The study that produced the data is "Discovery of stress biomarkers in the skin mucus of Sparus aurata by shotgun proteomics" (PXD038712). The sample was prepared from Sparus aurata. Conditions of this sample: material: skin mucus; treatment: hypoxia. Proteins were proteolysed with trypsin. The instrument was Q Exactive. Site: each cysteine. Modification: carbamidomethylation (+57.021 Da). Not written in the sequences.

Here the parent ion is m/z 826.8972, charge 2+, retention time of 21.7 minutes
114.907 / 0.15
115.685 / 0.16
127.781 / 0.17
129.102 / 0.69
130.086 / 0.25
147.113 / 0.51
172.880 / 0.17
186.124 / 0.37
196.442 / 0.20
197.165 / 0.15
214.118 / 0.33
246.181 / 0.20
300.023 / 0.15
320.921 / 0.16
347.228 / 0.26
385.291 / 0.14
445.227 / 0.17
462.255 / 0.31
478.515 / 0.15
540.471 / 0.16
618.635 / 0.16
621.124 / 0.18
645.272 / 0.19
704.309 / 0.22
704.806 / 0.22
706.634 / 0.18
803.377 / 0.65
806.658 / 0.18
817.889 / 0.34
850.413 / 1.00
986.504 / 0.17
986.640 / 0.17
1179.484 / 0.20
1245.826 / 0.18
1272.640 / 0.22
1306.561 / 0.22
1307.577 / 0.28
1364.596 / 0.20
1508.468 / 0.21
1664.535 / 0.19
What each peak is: 147.11: y1 +K, 246.18: y2 +V, 347.23: y3 +T, 462.26: y4 +D, 803.38: y7 +PED, 214.12: b2 +NV, 850.41: b7, 1306.56: b11, 704.31: b12(2+) +T, 129.10: y1-18, 130.09: y1-17, 445.23: y4-17, 645.27: b11-17(2+), 186.12: a2, 817.89: parent-18(2+), 704.81: b12(2+)+i
Top hit: NVIHDRDPEDDTVK (prob. 0.90)
Protein's organism: Sparus aurata | Measured neutral mass: 1651.780 Da | Stretches of unproven order: N1-V2, I3-D7, P8-D10